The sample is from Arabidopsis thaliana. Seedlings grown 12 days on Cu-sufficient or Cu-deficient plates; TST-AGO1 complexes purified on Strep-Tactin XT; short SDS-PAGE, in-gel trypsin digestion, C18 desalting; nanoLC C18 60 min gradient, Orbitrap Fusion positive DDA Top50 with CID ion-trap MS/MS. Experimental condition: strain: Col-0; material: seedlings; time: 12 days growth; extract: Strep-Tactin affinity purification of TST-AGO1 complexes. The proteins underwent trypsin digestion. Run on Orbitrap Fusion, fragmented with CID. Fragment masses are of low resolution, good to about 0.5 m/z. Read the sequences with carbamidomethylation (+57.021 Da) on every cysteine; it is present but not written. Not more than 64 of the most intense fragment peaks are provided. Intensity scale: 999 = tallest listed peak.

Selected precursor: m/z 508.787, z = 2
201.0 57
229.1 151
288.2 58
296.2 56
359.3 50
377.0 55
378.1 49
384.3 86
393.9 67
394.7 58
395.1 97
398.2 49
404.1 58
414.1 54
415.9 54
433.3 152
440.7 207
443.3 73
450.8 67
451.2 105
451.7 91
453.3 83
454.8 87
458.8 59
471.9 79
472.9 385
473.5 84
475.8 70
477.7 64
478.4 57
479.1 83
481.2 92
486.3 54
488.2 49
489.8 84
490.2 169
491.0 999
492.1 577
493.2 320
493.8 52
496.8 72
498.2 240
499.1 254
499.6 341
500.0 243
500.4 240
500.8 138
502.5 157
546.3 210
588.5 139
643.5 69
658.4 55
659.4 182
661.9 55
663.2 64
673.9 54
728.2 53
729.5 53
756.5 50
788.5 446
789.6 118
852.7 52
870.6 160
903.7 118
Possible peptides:
* IDEATQLVK [99%]
PTMs: none; Formula: C44H77N11O16; Cleavages seen: 6 of 8; Order not fixed by the main ion series: T5-Q6, L7-V8
Ion assignments: 359.3 (y3+ +LVK); 588.5 (y5+ +TQ); 659.4 (y6+ +A); 788.5 (y7+ +E); 395.1 (y7++); 903.7 (y8+ +D); 229.1 (b2+ +ID); 658.4 (b6+); 870.6 (b8+ +LV); 499.6 (p-H2O++); 789.6 (y7+ isotope)